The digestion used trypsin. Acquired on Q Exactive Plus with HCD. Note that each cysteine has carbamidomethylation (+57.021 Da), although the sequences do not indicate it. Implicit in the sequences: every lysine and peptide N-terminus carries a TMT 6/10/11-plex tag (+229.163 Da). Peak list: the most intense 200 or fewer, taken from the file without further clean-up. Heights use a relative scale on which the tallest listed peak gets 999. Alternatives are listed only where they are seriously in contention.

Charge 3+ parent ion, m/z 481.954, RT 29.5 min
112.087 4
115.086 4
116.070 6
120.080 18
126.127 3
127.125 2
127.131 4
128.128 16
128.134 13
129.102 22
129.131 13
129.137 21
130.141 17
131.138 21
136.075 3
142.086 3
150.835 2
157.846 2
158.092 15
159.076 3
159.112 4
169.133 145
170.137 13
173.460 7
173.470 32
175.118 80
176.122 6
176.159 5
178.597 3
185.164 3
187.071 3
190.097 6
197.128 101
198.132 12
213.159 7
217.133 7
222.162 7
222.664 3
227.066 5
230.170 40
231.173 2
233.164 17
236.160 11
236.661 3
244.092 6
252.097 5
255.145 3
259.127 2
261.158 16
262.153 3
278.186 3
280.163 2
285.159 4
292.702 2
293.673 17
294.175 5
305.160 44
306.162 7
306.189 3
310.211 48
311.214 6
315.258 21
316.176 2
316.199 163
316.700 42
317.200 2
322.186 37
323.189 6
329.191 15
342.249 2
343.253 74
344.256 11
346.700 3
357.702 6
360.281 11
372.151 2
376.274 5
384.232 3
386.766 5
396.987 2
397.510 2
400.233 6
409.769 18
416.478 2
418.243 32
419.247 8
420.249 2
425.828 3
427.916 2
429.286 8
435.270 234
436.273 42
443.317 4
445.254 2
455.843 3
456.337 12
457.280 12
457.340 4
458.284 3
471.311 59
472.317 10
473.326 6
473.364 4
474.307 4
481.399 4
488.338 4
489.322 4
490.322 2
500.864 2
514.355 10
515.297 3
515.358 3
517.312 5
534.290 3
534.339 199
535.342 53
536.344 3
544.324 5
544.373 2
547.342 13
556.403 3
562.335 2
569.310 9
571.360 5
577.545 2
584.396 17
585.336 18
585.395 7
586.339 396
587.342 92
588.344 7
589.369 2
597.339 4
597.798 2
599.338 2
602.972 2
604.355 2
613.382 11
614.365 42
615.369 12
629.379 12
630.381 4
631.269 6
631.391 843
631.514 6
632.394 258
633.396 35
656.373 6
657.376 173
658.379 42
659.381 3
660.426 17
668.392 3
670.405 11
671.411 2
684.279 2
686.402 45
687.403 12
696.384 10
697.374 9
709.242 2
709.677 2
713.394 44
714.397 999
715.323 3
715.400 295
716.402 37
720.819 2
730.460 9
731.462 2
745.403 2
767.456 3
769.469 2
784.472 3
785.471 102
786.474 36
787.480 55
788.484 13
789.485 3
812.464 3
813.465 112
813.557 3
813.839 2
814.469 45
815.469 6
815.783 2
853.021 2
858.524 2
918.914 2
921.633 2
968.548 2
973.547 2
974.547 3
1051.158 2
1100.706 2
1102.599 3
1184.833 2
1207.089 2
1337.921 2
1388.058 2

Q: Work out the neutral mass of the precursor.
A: The expression (m/z − 1.00728) × 3 evaluates to 1442.840 Da.

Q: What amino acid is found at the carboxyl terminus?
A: Arginine [R].

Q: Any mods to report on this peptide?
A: No modifications to list.

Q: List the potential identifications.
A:
1. LQDAGVPVLFR	0.99

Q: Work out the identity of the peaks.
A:
ion	m/z
y1	175.118
y2	322.186
y3	435.270
y4	534.339
y5	631.391
y5²⁺	316.199
y6	730.460
y7	787.480
y8	858.524
y9	973.547
b1	343.253
b2	471.311
b3	586.339
b4	657.376
b5	714.397
b6	813.465
y1-NH3	158.092
y2-NH3	305.160
y3-NH3	418.243
y4-NH3	517.312
y5-NH3	614.365
b3-NH3	569.310
b5-H2O	696.384
b5-NH3	697.374
a1	315.258
a2	443.317
a4	629.379
a5	686.402
a6	785.471
DA-CO internal	159.076
VP-CO internal	169.133
VL-CO internal	185.164
DA internal	187.071
VP internal	197.128
VL internal	213.159
LF-CO internal	233.164
QD internal	244.092
LF internal	261.158
PVL internal	310.211
QDAG internal	372.151
PVLF internal	457.280
immonium R-NH3	112.087
immonium F	120.080
whole tag	230.170
reporter ion	126.127
reporter ion	127.125
reporter ion	127.131
reporter ion	128.128
reporter ion	128.134
reporter ion	129.131
reporter ion	129.137
reporter ion	130.141
reporter ion	131.138
VP-CO internal isotope	170.137
y1 isotope	176.122
VP internal isotope	198.132
whole tag isotope	231.173
y2-NH3 isotope	306.162
PVL internal isotope	311.214
y5²⁺ isotope	316.700
y5²⁺ 2nd isotope	317.200
y2 isotope	323.189
b1 isotope	344.256
y3-NH3 isotope	419.247
y3-NH3 2nd isotope	420.249
y3 isotope	436.273
PVLF internal isotope	458.284
b2 isotope	472.317
y4 isotope	535.342
y4 2nd isotope	536.344
b3 isotope	587.342
b3 2nd isotope	588.344
y5-NH3 isotope	615.369
a4 isotope	630.381
y5 isotope	632.394
y5 2nd isotope	633.396
b4 isotope	658.379
b4 2nd isotope	659.381
a5 isotope	687.403
b5 isotope	715.400
b5 2nd isotope	716.402
y6 isotope	731.462
a6 isotope	786.474
y7 isotope	788.484
y7 2nd isotope	789.485
b6 isotope	814.469
b6 2nd isotope	815.469

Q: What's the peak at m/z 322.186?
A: You are looking at y2 at m/z 322.186, which corresponds to the last 2 residues (FR), charge 1+.